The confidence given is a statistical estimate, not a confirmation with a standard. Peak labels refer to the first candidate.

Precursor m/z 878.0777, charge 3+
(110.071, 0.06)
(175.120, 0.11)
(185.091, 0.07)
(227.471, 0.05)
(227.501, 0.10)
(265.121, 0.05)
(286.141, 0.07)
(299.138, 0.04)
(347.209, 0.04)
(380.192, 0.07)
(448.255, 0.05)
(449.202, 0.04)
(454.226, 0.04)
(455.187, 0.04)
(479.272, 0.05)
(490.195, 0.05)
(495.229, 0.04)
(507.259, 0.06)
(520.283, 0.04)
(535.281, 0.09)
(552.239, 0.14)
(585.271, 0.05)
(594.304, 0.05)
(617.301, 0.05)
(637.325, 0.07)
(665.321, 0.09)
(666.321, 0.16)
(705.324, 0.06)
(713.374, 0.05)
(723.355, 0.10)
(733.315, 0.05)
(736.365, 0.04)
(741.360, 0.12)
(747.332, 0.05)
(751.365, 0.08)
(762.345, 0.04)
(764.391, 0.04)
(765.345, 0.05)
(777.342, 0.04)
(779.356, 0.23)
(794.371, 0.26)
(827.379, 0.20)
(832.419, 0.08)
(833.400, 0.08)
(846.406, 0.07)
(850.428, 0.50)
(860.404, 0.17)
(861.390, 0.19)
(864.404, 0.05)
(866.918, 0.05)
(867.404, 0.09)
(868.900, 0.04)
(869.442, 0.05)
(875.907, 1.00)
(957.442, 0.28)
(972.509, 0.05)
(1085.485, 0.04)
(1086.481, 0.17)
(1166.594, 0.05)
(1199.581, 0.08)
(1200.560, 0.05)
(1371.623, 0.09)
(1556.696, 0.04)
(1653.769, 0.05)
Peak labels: 175.120 [y1 +R] | 347.209 [y3 +TA] | 448.255 [y4 +T] | 535.281 [y5 +S] | 666.321 [y6 +M] | 794.371 [y7 +Q] | 957.442 [y8 +Y] | 1086.481 [y9 +E] | 1199.581 [y10 +L] | 1371.623 [y12 +GD] | 1556.696 [y14 +GQ] | 1653.769 [y15 +P] | 827.379 [y15^2] | 875.907 [y16^2 +P] | 777.342 [y7-NH3] | 866.918 [y16-H2O^2] | 867.404 [y16-NH3^2] | 185.091 [b2-H2O] | 286.141 [b3-H2O] | 449.202 [b4-H2O] | 765.345 [b7-H2O] | 864.404 [b8-H2O] | 380.192 [internal-PPGQ] | 455.187 [internal-PGQGD] | 552.239 [internal-PPGQGD]
Likeliest peptide: TTTYTQSVPPGQGDLEYQMSTTAR, probability 99%
Formula: C111H174N30O42S
Precursor error: -0.4 ppm
Backbone bonds with an ion: 13 of 23
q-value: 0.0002
Protein's organism: Bos taurus
Observed mass: 2631.211 Da

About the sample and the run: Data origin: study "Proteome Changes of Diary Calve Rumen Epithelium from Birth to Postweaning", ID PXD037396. The origin of the sample is Bos taurus. Recorded for this sample: strain: Holstein; material: rumen epithelium. The digestion used trypsin. MS/MS on Q Exactive HF, fragmentation by HCD.